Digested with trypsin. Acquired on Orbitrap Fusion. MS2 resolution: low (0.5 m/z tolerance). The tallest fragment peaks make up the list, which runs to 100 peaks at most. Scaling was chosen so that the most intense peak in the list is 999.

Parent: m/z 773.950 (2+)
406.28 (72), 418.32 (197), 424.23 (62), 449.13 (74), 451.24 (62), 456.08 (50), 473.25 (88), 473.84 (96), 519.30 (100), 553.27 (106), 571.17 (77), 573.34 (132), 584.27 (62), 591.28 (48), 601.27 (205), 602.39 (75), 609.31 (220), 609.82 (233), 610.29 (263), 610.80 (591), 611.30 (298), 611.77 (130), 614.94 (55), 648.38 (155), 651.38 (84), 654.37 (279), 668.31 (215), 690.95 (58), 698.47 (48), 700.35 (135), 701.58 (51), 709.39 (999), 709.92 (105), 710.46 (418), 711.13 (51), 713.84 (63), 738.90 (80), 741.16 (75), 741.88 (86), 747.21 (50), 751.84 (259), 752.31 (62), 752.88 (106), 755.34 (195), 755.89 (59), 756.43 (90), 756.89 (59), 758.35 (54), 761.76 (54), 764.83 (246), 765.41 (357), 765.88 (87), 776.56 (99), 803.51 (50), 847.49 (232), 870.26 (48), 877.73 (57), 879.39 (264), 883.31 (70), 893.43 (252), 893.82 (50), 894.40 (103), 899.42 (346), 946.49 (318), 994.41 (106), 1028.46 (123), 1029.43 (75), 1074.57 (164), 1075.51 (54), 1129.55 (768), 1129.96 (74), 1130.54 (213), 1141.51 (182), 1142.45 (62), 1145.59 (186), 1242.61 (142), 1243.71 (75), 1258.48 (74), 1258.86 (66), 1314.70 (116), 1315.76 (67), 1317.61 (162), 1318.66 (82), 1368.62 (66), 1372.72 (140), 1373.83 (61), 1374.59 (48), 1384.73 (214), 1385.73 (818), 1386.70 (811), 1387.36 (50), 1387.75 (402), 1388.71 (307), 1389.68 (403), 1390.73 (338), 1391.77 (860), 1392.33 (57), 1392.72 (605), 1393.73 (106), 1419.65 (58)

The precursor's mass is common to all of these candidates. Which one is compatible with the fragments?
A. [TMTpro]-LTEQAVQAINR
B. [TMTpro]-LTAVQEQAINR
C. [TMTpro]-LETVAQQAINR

A, that is, [TMTpro]-LTEQAVQAINR. A count of matched b and y ions gives 16 for A, 11 for B and 12 for C.

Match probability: 99%
Peak identities:
473.25 → y4
601.27 → y5
700.35 → y6
899.42 → y8
1028.46 → y9
1129.55 → y10
418.32 → b1
519.30 → b2
648.38 → b3
776.56 → b4
847.49 → b5
946.49 → b6
1074.57 → b7
1145.59 → b8
1258.86 → b9
1372.72 → b10
584.27 → y5-NH3
758.35 → b4-H2O
764.83 → prec-H2O^2
602.39 → y5 iso1
1029.43 → y9 iso1
1075.51 → b7 iso1
1373.83 → b10 iso1